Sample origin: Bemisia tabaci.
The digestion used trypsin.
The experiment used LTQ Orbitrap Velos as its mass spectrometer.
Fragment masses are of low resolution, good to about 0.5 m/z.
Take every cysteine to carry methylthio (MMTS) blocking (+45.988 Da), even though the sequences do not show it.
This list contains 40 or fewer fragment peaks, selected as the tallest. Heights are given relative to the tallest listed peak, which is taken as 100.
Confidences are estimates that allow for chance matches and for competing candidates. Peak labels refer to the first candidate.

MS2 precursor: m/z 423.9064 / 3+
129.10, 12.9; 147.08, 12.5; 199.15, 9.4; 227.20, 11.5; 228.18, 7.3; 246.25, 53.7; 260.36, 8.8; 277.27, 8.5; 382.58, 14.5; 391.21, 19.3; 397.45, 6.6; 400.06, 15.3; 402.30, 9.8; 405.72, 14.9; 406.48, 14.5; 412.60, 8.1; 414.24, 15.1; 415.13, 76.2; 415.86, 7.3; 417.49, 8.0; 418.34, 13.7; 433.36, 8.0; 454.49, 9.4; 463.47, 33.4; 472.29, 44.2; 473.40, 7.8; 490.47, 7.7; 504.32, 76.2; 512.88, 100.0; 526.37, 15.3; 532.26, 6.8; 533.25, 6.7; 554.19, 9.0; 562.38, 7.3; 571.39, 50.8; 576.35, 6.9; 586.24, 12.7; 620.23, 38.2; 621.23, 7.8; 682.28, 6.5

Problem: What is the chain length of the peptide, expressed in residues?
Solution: Number of residues: 11.

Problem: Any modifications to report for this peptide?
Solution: No reportable modification.

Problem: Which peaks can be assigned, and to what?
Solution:
129.10: y1-H2O+
147.08: y1+
199.15: b2-NH3+
246.25: y2+
391.21: b7-NH3++ or b7-H2O++
400.06: b7++
414.24: a4+
415.13: y7++
418.34: parent-H2O+++
454.49: y8-H2O++
463.47: y8++
472.29: y4+
473.40: y4+ isotope
512.88: b9++
571.39: y5+ or y10++

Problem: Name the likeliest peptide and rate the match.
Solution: KSEPEKVPEVK (0.99)

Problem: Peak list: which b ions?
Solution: b7 and b9.

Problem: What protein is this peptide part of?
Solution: Uncharacterized protein (BEMITA_LOCUS14304, A0A9P0CFS5), residues 242 to 252.

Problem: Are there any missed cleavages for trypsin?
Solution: 2 left uncut: after K1 and K6.

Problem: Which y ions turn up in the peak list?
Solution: y1, y2, y4, y7 and y8.